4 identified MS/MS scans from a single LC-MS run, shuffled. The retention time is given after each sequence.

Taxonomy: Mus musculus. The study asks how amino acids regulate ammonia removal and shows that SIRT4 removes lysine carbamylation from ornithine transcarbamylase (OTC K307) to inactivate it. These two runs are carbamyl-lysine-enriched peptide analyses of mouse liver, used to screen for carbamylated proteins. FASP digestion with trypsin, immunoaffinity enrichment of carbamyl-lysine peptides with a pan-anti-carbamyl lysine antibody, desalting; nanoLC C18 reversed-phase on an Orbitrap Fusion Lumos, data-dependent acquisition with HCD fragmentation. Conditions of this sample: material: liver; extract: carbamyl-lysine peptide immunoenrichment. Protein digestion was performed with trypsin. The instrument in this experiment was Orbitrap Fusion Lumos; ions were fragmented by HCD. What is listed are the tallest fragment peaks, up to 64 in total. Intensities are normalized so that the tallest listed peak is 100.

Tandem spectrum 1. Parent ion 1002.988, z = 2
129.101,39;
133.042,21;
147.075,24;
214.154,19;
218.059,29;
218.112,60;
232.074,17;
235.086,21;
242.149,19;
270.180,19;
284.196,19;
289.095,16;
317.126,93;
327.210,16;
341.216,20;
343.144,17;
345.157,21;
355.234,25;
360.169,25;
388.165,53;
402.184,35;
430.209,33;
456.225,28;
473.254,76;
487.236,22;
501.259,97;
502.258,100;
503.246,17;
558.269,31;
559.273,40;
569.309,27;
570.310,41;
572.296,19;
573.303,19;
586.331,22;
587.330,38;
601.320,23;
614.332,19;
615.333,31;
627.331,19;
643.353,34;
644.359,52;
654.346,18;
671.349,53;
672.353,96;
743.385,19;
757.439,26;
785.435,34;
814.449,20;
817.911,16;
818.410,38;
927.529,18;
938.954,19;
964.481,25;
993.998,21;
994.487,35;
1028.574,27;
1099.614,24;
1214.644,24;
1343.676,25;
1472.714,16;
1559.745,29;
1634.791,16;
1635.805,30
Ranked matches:
#1 LSGGMSEEDATLNLNAINR: very high
Fragment ions: int. LNL = 341.216, y5 = 587.330, y12^2 = 672.353, y7 = 814.449, y8 = 927.529, precursor-17^2 = 994.487, y9 = 1028.574, y10 = 1099.614, y11 = 1214.644, y12 = 1343.676, y13 = 1472.714, y14 = 1559.745
Retention time: 39.9 min

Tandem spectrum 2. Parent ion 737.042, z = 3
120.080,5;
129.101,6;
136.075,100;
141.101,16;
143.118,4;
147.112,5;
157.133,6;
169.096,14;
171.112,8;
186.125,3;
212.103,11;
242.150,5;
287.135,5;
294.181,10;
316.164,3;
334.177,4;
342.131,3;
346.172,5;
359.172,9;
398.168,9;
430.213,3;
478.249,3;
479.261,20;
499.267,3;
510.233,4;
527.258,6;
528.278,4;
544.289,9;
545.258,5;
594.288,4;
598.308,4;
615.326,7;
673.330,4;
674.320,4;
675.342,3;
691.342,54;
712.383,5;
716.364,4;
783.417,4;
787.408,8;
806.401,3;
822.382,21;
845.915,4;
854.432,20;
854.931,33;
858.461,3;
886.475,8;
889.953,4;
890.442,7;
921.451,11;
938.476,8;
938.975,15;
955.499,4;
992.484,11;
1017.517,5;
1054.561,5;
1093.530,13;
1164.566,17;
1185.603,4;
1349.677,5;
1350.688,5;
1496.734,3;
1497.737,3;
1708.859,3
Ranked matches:
#1 IGYPAPNFK(cam)ATAVMPDGQFK: high
Fragment ions: immonium F = 120.080, y1-18 = 129.101, immonium Y = 136.075, int. PA-28 = 141.101, a2 = 143.118, y1 = 147.112, int. PA = 169.096, b2 = 171.112, int. PN = 212.103, y2 = 294.181, b3-18 = 316.164, b3 = 334.177, y6^2 = 346.172, int. PNF = 359.172, int. PDGQ = 398.168, y4 = 479.261, int. PAPNF = 527.258, int. PNFK(cam) = 544.289, y5 = 594.288, int. PNFK(cam)A = 615.326, y6-18 = 673.330, y6-17 = 674.320, y12^2 = 675.342, y6 = 691.342, y7 = 822.382, y15-17^2 = 845.915, y15^2 = 854.432, y15^2 isotope = 854.931, y16^2 = 889.953, y8 = 921.451, y17^2 = 938.476, y17^2 isotope = 938.975, y9 = 992.484, y10 = 1093.530, y11 = 1164.566, y12 = 1349.677, y12 isotope = 1350.688, y13 = 1496.734, y13 isotope = 1497.737
Retention time: 40.7 min

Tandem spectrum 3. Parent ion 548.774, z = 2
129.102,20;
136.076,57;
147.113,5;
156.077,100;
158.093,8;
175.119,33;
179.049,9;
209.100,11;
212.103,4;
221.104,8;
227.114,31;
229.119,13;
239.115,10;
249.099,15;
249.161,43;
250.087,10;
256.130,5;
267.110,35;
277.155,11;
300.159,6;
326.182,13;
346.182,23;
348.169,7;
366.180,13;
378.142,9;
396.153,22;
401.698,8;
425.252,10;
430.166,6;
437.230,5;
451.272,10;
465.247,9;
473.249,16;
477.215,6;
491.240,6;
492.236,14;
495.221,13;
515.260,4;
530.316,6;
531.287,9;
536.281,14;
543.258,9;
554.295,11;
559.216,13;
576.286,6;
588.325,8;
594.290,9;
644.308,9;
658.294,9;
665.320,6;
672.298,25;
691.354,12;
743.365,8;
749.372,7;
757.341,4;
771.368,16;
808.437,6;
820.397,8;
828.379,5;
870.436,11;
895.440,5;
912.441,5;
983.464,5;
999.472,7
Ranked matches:
#1 LYEHEVVAH: very high
Fragment ions: immonium Y = 136.076, y1 = 156.077, y2 = 227.114, int. EV = 229.119, int. EH-28 = 239.115, int. EH-18 = 249.099, a2 = 249.161, int. EH = 267.110, b2 = 277.155, y3 = 326.182, y6^2 = 346.182, int. HEV-18 = 348.169, int. HEV = 366.180, int. EHE-18 = 378.142, int. EHE = 396.153, y7-18^2 = 401.698, y4 = 425.252, int. HEVV = 465.247, y8^2 = 492.236, int. EHEV = 495.221, a4 = 515.260, y5-18 = 536.281, b4 = 543.258, y5 = 554.295, int. YEHE = 559.216, a5 = 644.308, b5 = 672.298, y6 = 691.354, b6 = 771.368, y7 = 820.397, b7 = 870.436, y8 = 983.464
Retention time: 19.9 min

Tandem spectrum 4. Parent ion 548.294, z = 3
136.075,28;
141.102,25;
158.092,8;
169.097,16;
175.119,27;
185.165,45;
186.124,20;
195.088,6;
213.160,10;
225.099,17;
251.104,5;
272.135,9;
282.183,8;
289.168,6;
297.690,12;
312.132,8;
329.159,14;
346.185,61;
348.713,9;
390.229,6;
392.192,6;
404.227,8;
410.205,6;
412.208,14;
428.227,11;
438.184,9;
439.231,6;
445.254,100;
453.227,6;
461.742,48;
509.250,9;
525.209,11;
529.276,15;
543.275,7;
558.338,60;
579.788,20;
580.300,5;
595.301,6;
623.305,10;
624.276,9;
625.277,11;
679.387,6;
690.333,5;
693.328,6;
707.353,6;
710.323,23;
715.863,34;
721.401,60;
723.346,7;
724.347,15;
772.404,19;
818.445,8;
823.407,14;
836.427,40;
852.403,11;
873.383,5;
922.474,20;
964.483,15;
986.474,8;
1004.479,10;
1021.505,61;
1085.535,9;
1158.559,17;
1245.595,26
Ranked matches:
#1 VLK(cam)SHGQDYLVGNR: high
Fragment ions: immonium Y = 136.075, y1-17 = 158.092, y1 = 175.119, a2 = 185.165, int. HG = 195.088, b2 = 213.160, int. SH = 225.099, y2-17 = 272.135, y3-17 = 329.159, y3 = 346.185, b7^2 = 404.227, y7-17^2 = 410.205, y4-17 = 428.227, y4 = 445.254, b8-17^2 = 453.227, b8^2 = 461.742, b9^2 = 543.275, y5 = 558.338, y10^2 = 579.788, y11^2 = 623.305, b6 = 679.387, y12-17^2 = 707.353, y12^2 = 715.863, y6 = 721.401, y13^2 = 772.404, y7 = 836.427, b8 = 922.474, y8 = 964.483, y9-17 = 1004.479, y9 = 1021.505, b9 = 1085.535, y10 = 1158.559, y11 = 1245.595
Retention time: 20.6 min